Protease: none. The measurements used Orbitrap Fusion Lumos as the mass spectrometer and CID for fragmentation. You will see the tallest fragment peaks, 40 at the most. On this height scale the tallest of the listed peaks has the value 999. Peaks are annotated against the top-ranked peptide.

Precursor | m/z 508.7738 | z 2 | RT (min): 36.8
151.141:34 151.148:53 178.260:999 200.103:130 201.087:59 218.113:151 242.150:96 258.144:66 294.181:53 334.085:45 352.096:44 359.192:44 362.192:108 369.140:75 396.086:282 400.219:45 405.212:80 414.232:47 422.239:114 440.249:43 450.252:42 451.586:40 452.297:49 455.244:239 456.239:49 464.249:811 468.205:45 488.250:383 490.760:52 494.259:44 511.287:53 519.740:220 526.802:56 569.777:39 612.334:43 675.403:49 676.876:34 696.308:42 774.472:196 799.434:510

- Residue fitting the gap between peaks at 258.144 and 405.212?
  The residue mass of phenylalanine (F) is 147.068, which matches the gap of 147.068.

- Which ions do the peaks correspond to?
  218.113: y2, 414.232: y4, 511.287: y5, 612.334: y6, 258.144: b2, 405.212: b3, 799.434: b7, 400.219: b7++, 464.249: b8++, 200.103: y2-H2O, 201.087: y2-NH3, 494.259: y5-NH3, 488.250: b4-H2O, 455.244: b8-H2O++, 294.181: internal-PPV, 422.239: internal-PPVQ

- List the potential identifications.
  KEFTPPVQA (0.99)

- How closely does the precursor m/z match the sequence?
  Calculation gives m/z 508.7742, hence an error of -0.8 ppm.

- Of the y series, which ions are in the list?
  y2, y4, y5 and y6.

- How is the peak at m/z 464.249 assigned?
  m/z 464.249 corresponds to b8++, i.e. the first 8 residues (KEFTPPVQ), charge 2+.